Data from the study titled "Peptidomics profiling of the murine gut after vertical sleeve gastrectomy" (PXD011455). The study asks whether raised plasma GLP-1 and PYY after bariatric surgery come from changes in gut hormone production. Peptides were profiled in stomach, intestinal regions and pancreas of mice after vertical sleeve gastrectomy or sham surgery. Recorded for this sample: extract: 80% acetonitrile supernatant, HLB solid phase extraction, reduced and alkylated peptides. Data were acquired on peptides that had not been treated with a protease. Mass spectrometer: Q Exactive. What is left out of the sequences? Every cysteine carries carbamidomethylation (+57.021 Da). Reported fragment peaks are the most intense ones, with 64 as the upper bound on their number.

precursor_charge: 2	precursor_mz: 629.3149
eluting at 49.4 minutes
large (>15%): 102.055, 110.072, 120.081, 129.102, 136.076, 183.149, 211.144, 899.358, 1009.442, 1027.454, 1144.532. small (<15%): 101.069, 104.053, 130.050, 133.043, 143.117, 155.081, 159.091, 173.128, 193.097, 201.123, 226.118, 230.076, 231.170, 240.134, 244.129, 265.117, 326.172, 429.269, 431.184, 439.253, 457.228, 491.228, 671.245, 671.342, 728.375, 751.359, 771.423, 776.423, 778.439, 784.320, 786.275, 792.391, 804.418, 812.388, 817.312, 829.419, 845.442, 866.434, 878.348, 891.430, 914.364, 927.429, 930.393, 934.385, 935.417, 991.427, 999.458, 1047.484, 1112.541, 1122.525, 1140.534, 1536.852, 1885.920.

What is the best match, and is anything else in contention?
LPLDDDDDKIV
Reliability: confident, 99%

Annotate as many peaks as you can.
183.149	a2
211.144	b2
231.170	y2
326.172	PLD internal
439.253	b4
671.245	PLDDDD internal
899.358	b8
934.385	y8
999.458	a9
1009.442	b9-H2O
1027.454	b9
1047.484	y9
1112.541	a10
1122.525	b10-H2O
1140.534	b10
1144.532	y10